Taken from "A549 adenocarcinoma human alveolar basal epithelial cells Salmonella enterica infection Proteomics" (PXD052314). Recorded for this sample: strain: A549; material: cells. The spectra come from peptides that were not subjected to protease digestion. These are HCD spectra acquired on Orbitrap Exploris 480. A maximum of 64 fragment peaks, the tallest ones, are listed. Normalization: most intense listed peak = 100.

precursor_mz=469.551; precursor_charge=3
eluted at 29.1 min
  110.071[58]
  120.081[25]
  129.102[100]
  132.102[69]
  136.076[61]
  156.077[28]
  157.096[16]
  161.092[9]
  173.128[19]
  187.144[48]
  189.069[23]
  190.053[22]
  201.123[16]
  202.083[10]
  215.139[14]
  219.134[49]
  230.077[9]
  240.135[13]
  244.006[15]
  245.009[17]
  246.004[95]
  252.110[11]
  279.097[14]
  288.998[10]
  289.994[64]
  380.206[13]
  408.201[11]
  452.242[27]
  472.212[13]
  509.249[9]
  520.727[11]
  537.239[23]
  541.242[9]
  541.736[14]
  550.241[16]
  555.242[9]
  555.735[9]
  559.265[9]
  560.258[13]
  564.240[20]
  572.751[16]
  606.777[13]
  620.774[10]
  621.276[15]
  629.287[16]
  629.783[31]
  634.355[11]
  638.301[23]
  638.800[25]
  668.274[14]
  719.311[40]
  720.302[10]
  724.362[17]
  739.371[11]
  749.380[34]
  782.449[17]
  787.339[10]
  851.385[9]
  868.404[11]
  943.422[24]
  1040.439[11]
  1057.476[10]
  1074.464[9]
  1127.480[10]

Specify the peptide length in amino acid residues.
Length: 12 residues.

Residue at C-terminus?
The residue is leucine or isoleucine (L/I).

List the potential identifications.
MGVNHEKYDNSL
Estimated probability: 99%
Runners-up: none close

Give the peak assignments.
132.102 → y1
136.076 → Y immonium
110.071 → H immonium
219.134 → y2
629.783 → y11-NH3^2
638.800 → y11^2+i
189.069 → b2
638.301 → y11^2
201.123 → y2-H2O
668.274 → b6
560.258 → y9^2
408.201 → internal-GVNH
868.404 → y7
1074.464 → b9
851.385 → y7-NH3
509.249 → internal-NHEK

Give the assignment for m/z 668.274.
Ion: b6. m/z: 668.274. Corresponds to the first 6 residues (MGVNHE), charge 1+.

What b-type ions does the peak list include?
b2, b6 and b9.